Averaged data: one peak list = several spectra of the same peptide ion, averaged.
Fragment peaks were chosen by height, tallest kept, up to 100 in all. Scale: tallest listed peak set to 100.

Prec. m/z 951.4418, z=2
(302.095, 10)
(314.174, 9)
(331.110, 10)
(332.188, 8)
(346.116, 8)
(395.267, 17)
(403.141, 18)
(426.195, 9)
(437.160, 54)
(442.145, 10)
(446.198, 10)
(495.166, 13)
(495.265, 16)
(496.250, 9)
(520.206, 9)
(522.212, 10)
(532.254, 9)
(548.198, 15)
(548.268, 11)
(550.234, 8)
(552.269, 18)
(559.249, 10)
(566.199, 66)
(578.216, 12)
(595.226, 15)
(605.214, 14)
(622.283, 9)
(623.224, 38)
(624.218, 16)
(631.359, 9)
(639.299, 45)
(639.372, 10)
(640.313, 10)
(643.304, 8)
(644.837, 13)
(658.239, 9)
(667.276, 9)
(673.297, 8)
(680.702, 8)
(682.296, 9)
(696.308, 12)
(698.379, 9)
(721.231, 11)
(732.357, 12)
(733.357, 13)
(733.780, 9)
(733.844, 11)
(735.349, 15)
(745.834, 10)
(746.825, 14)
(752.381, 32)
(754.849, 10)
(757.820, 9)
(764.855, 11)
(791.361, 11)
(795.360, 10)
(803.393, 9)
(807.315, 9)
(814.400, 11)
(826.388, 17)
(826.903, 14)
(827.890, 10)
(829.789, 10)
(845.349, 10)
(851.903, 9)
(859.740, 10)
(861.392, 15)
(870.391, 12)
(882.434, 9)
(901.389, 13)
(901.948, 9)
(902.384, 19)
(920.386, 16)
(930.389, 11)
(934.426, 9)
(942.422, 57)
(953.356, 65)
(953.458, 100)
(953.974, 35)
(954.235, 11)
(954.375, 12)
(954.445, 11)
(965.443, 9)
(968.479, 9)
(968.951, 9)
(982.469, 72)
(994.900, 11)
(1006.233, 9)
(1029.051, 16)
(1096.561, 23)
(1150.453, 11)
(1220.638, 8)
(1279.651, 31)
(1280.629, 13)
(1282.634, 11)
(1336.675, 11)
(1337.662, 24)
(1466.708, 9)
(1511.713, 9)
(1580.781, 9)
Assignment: YSADEGPSLTELSGYNAK
Probability correct: 0.99
Chemical formula: C82H124N20O32; Share of listed intensity explained: 45%; Cleavages seen: 12 of 17
Assignments:
mz,ion
982.469,y9
566.199,b5
942.422,precursor-H2O^2
437.160,b4
639.299,y6
623.224,b6
752.381,y7
1279.651,y12
902.384,b9-H2O
403.141,SADE internal
552.269,y5
826.388,y16^2
920.386,b9
495.265,y4
624.218,b6 M+1
595.226,a6
861.392,y17-NH3^2
548.198,b5-H2O
735.349,y7-NH3
826.903,y16^2 M+1
605.214,b6-H2O
733.357,y14^2
548.268,y10^2
1150.453,b11
1336.675,y13
640.313,y12^2
302.095,DEG internal
1580.781,y15
807.315,b8
965.443,y9-NH3
314.174,y3-H2O
622.283,y6-NH3
332.188,y3

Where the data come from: Organism(s): Zea mays. These are CID spectra.